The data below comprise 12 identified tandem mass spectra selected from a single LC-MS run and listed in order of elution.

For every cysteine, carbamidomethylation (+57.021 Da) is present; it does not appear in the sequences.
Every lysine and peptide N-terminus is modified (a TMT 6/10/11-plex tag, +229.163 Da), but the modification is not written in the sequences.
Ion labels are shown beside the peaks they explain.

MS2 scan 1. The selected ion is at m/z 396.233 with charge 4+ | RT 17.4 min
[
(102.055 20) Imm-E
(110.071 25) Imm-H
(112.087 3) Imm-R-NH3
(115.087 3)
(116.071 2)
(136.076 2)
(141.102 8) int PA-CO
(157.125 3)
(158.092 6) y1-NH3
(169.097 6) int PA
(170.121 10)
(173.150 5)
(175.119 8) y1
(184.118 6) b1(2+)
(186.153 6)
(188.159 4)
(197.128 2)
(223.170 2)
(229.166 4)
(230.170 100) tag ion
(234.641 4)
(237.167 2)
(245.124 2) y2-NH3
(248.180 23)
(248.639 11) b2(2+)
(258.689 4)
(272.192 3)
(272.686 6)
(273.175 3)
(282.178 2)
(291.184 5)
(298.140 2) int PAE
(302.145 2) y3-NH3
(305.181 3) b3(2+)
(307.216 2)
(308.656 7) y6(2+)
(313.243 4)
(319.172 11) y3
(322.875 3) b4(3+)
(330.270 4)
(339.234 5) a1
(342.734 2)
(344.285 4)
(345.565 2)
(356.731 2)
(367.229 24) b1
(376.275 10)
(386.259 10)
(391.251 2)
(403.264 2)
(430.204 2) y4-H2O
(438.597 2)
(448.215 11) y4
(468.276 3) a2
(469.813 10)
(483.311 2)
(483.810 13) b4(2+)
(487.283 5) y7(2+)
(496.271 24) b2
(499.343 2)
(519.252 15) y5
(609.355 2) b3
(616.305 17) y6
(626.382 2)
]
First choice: HELKPAEGSR, 99%
Chemical formula: C63[13C]8H118N18[15N]2O20; Theoretical neutral mass: 1580.9040 Da; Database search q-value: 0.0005; Neutral mass: 1580.903 Da; Termini: one end was not made by the enzyme; Order not shown by the fragments: G8-S9

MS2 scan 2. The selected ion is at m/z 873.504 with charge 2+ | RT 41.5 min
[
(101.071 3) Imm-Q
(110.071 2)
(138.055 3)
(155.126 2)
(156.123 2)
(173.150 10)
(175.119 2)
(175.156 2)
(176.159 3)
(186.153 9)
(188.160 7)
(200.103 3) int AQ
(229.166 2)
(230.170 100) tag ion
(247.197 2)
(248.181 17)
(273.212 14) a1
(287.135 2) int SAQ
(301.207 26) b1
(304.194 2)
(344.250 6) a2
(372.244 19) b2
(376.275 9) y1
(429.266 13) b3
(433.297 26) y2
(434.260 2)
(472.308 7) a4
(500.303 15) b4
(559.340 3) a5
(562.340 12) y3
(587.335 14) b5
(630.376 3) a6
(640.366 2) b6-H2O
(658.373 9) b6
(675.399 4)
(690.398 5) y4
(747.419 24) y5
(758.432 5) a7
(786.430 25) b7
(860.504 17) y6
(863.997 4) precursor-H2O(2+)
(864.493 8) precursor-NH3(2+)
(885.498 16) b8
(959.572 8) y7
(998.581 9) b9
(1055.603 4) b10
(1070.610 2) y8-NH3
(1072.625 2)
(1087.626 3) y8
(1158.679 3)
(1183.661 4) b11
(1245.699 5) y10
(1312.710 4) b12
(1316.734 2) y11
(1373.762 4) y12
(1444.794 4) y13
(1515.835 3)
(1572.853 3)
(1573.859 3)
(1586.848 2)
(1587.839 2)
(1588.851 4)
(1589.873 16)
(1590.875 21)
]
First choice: AAGASAQVLGQEGK isolated at M+1, 99%
Chemical formula: C69[13C]8H131N19[15N]2O24; Theoretical neutral mass: 1743.9885 Da; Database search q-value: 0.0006; Neutral mass: 1744.993 Da (M+1 peak); Order not shown by the fragments: none

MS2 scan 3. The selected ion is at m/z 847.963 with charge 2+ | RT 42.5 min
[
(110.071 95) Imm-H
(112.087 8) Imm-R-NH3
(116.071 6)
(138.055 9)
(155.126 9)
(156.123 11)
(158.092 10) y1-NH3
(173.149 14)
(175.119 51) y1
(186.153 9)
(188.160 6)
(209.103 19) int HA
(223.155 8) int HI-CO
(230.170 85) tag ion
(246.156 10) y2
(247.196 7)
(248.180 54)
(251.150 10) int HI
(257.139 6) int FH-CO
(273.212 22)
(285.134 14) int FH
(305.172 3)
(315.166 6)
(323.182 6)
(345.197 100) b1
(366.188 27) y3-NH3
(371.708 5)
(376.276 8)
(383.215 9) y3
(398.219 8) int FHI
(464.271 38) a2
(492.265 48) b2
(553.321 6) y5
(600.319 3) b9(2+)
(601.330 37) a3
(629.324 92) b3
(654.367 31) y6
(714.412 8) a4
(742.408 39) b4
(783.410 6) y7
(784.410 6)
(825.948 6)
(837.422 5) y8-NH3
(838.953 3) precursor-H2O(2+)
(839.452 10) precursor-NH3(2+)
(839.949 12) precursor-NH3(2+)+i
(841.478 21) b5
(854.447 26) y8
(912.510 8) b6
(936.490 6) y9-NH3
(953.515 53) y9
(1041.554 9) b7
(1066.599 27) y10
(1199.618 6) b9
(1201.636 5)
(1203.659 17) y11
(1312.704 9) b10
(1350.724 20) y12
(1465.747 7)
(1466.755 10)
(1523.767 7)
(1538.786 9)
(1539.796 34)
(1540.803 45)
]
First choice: DFHIVAETGIHAR, 99%
Chemical formula: C73[13C]4H120N21[15N]O21; Theoretical neutral mass: 1693.9103 Da; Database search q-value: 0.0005; Neutral mass: 1693.911 Da; Order not shown by the fragments: none

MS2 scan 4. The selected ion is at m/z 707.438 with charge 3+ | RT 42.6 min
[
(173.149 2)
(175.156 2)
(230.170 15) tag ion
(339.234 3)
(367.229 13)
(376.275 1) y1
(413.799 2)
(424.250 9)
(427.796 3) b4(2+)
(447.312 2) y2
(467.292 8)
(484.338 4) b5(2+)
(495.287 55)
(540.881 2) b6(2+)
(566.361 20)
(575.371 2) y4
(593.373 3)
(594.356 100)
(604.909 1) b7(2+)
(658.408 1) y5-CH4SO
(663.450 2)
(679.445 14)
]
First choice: KAPVLIQTSM[Oxidation]GAAK isolated at M+2, 90%
Chemical formula: C86[13C]12H171N20[15N]3O25S; Theoretical neutral mass: 2117.2851 Da; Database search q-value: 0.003; Neutral mass: 2119.292 Da (M+2 peak); Order not shown by the fragments: K1-V4, T8-M10, G11-A12

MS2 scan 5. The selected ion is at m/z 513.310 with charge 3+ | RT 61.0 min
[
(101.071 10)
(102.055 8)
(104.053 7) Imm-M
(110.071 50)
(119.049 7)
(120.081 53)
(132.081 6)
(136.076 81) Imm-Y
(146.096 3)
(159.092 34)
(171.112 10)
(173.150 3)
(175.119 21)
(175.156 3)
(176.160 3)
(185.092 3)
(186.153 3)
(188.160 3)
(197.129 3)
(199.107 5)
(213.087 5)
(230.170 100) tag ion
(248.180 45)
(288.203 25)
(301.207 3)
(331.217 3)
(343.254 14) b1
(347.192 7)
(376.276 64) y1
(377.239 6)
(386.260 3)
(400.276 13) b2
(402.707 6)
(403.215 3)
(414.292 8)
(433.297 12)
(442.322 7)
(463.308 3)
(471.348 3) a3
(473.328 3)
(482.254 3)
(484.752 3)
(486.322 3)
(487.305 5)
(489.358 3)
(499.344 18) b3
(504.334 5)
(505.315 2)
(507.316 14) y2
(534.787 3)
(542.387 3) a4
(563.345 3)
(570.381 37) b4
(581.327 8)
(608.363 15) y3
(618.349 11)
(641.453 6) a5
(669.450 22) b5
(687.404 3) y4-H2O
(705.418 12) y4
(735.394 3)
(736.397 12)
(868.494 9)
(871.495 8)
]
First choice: IGVAVYPTMK isolated at M+1, 99%
Chemical formula: C66[13C]8H123N13[15N]2O17S; Theoretical neutral mass: 1535.9151 Da; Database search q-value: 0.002; Neutral mass: 1536.908 Da (M+1 peak); Order not shown by the fragments: none

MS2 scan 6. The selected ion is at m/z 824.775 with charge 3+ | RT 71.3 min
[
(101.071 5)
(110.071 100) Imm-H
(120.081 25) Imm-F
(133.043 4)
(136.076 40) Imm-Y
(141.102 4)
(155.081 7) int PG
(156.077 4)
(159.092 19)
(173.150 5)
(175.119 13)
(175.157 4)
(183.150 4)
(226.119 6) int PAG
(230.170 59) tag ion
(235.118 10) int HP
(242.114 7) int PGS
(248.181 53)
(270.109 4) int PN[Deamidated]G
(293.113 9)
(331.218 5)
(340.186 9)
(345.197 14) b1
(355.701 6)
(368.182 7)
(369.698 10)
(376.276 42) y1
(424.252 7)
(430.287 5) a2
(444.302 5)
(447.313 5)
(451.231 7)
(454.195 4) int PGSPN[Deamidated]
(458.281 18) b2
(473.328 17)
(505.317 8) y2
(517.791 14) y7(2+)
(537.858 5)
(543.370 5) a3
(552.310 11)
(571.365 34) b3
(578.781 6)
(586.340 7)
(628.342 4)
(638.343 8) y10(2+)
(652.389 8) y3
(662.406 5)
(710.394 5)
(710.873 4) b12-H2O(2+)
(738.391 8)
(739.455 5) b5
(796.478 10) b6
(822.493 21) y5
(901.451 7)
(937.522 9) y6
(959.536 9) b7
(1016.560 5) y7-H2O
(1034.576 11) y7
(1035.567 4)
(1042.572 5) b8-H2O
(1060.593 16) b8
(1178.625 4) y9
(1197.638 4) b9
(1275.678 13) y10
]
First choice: DLLPAGYTHPGSPN[Deamidated]GLFEK, 99%
Chemical formula: C108[13C]8H176N24[15N]2O33; Theoretical neutral mass: 2471.3102 Da; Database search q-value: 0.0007; Neutral mass: 2471.303 Da; Order not shown by the fragments: P4-A5, G11-S12, G15-L16

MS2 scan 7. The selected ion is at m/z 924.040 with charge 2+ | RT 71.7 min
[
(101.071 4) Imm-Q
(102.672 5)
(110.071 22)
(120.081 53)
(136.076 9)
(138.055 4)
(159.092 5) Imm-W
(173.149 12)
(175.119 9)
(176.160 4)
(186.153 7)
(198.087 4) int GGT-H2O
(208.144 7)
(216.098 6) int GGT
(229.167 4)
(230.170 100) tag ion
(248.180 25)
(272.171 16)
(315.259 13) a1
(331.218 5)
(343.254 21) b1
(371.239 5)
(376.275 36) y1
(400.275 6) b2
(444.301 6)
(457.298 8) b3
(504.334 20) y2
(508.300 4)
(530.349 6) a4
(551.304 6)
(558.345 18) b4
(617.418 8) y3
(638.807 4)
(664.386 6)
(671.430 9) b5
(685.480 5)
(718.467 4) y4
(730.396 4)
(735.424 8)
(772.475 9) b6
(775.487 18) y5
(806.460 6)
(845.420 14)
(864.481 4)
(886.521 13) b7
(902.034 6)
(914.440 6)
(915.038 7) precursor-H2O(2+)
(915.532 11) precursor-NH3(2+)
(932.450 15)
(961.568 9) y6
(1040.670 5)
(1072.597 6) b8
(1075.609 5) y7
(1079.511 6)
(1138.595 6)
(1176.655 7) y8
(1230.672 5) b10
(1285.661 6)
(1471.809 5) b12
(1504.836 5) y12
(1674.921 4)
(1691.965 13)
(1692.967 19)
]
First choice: LGGTLTNWGTIQK, 99%
Chemical formula: C78[13C]8H141N19[15N]2O23; Theoretical neutral mass: 1846.0718 Da; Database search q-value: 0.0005; Neutral mass: 1846.065 Da; Termini: one end was not made by the enzyme; Order not shown by the fragments: none

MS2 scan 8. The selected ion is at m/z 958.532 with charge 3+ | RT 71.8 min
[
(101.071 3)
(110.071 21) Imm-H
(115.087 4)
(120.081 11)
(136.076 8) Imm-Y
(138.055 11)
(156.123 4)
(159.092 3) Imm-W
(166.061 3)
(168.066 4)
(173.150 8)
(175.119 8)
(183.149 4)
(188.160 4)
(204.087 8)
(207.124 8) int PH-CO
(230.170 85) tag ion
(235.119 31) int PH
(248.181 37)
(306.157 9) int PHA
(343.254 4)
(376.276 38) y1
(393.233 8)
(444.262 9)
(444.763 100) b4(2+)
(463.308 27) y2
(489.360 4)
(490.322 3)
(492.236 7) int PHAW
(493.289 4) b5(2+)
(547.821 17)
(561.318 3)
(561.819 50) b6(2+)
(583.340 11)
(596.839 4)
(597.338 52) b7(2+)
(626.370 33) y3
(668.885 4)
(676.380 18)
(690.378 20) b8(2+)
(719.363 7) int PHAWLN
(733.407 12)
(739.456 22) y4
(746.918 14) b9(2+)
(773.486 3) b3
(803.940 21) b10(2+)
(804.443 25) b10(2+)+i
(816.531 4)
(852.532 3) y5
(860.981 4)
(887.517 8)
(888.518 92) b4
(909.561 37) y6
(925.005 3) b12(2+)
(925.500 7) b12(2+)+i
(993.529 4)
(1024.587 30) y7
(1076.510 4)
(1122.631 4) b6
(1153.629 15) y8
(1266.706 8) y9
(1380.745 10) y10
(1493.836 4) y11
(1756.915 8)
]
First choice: GKEDPHAWLNLEN[Deamidated]GIIYSK isolated at M+1, 90%
Chemical formula: C123[13C]12H209N28[15N]3O37; Theoretical neutral mass: 2871.5739 Da; Neutral mass: 2872.574 Da (M+1 peak); Order not shown by the fragments: G1-E3

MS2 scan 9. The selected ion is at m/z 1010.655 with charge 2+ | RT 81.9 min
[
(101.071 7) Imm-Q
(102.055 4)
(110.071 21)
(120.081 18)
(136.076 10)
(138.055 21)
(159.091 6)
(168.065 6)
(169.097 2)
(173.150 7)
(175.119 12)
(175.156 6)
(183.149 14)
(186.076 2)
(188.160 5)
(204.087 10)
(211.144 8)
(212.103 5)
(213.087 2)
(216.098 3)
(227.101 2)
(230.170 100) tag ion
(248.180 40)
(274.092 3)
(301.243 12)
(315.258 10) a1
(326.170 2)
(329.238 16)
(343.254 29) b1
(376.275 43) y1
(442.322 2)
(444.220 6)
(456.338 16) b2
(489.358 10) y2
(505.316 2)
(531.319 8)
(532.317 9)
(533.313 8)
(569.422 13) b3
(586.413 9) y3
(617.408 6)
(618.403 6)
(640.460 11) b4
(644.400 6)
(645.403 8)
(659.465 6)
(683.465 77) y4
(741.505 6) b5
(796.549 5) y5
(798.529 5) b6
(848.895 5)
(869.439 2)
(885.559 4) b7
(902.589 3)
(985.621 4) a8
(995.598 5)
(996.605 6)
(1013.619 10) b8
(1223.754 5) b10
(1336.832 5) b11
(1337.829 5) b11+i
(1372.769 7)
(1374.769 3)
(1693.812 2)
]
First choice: LILATGSQPIIPPIK isolated at M+1, 99%
Chemical formula: C90[13C]8H169N19[15N]2O23; Theoretical neutral mass: 2018.2909 Da; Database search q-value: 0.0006; Neutral mass: 2019.295 Da (M+1 peak); Order not shown by the fragments: P9-I10

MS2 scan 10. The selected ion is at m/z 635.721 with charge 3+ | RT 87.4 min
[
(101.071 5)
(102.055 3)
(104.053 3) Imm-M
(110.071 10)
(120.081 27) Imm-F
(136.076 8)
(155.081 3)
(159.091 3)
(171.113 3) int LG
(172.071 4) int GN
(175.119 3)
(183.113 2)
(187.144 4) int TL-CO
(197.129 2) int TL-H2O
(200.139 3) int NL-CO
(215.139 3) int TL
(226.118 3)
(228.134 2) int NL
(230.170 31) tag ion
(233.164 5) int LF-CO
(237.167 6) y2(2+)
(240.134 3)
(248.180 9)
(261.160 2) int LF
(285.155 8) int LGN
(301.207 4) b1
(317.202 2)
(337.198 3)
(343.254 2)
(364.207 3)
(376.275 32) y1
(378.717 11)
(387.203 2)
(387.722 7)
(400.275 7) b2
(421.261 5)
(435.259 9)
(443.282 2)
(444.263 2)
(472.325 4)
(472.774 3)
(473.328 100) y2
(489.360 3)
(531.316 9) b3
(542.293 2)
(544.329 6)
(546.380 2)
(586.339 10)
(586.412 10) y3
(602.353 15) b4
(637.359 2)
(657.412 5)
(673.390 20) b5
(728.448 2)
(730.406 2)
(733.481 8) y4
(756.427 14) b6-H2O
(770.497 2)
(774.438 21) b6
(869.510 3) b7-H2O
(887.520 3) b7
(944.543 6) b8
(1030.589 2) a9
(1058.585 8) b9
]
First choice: AVMAATLGNLFIPK isolated at M+1, 99%
Chemical formula: C83[13C]8H152N18[15N]2O21S; Theoretical neutral mass: 1903.1371 Da; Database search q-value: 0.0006; Neutral mass: 1904.141 Da (M+1 peak); Order not shown by the fragments: none

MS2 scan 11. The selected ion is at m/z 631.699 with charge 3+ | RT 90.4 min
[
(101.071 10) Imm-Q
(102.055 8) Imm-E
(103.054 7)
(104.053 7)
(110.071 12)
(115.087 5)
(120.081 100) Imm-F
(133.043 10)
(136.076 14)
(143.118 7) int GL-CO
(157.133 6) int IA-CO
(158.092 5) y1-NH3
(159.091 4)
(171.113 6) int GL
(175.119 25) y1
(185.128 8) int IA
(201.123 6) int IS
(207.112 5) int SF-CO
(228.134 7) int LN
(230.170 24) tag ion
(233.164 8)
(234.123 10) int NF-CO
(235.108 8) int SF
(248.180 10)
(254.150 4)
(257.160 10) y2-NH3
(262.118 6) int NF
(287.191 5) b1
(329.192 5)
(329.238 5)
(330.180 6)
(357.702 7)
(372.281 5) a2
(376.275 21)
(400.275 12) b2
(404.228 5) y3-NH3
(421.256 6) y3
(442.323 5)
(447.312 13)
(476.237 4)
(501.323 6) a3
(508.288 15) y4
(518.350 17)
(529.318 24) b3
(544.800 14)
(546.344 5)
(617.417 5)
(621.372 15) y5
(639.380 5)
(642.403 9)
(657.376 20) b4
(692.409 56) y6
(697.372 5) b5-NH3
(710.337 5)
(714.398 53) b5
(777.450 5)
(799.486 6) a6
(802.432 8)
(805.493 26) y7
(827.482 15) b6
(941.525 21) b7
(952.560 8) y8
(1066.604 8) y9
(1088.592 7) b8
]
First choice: GLEQGLNFIAISFVR, 99%
Chemical formula: C85[13C]4H142N21[15N]O23; Theoretical neutral mass: 1892.0723 Da; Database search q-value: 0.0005; Neutral mass: 1892.075 Da; Termini: one end was not made by the enzyme; Order not shown by the fragments: F13-V14

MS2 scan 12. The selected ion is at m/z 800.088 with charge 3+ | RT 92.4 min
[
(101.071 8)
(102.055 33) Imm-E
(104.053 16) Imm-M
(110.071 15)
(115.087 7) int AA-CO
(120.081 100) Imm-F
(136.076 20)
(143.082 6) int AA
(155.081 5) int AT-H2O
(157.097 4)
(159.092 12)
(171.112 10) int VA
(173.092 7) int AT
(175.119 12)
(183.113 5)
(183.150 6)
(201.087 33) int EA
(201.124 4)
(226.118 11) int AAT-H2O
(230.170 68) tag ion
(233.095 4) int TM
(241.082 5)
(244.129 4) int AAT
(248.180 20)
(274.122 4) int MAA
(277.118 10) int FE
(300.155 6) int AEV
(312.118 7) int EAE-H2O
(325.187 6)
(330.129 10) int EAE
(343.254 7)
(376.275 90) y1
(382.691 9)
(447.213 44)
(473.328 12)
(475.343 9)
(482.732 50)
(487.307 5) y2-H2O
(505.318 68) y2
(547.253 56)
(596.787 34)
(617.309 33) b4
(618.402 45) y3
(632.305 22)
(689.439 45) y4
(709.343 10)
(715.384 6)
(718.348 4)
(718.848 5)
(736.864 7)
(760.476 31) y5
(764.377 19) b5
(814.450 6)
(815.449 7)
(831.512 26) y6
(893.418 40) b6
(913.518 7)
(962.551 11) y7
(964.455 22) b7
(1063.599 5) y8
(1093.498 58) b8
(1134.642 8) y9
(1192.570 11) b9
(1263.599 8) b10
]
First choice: ASNDFEAEVAATMAAALEK isolated at M+1, 99%
Chemical formula: C98[13C]8H171N23[15N]2O35S; Theoretical neutral mass: 2396.2299 Da; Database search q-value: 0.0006; Neutral mass: 2397.242 Da (M+1 peak); Order not shown by the fragments: A1-D4

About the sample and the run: Digestion protease: trypsin. Instrument = Q Exactive; fragmentation = HCD.